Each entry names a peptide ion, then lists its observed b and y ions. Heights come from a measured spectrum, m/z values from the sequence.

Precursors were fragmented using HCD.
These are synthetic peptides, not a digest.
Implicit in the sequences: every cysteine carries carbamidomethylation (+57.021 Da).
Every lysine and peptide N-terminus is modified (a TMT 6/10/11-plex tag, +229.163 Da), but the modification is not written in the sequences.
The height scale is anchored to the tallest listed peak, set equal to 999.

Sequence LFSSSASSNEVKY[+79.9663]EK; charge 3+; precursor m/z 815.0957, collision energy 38
343.254 859 b1
376.276 999 y1
490.323 350 b2
505.318 160 y2
553.307 170 y4++
577.355 180 b3
602.841 210 y5++
664.387 130 b4
724.384 50 y7++
748.348 170 y3
751.419 220 b5
767.900 70 y8++
811.416 80 y9++
822.456 150 b6
848.470 150 b12++
890.450 60 y11++
909.488 110 b7
969.984 70 b13++
977.482 100 y13++
1034.506 100 b14++
1051.016 200 y14++
1105.606 200 y4
1239.605 140 b10

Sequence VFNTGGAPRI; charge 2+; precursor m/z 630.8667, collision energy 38
132.102 23 y1
329.239 999 b1
385.256 218 y3
456.293 34 y4
476.307 241 b2
513.314 57 y5
565.319 310 b9++
570.336 218 y6
590.350 287 b3
671.383 172 y7
691.398 138 b4
748.419 115 b5
785.426 264 y8
805.441 632 b6
876.478 827 b7
932.495 781 y9
973.530 34 b8

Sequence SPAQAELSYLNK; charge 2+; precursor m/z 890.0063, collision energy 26
317.202 999 b1
376.276 300 y1
485.292 180 b3
490.319 380 y2
603.403 280 y3
613.351 280 b4
647.864 20 y9++
684.388 210 b5
731.909 490 y11++
766.466 240 y4
813.430 330 b6
853.498 430 y5
926.514 250 b7
966.582 340 y6
1013.547 160 b8
1095.625 240 y7
1166.662 290 y8
1176.610 140 b9
1289.694 180 b10
1294.720 110 y9
1365.758 50 y10
1403.737 170 b11
1462.810 779 y11

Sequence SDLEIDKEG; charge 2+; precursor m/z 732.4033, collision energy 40
317.202 180 b1
432.229 999 b2
545.313 170 b3
562.340 819 y3
630.366 170 b7++
674.356 669 b4
677.367 320 y4
694.887 110 b8++
787.440 290 b5
790.451 150 y5
902.467 529 b6
919.493 180 y6
1032.578 90 y7

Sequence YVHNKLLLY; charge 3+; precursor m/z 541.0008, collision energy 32
182.081 143 y1
295.165 285 y2
315.184 571 b3++
372.206 928 b4++
393.234 143 b1
492.302 642 b2
550.834 785 b5++
607.377 999 b6++
629.361 214 b3
663.919 856 b7++
720.461 143 b8++
992.634 71 y6

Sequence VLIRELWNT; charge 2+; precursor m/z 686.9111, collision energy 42
120.066 61 y1
234.108 82 y2
329.239 632 b1
356.258 265 b4++
420.779 347 b5++
442.323 999 b2
477.321 143 b6++
555.407 612 b3
570.361 143 b7++
627.382 245 b8++
711.508 61 b4
818.416 102 y6
840.550 102 b5
931.500 143 y7
953.635 143 b6
1044.584 428 y8
1139.714 61 b7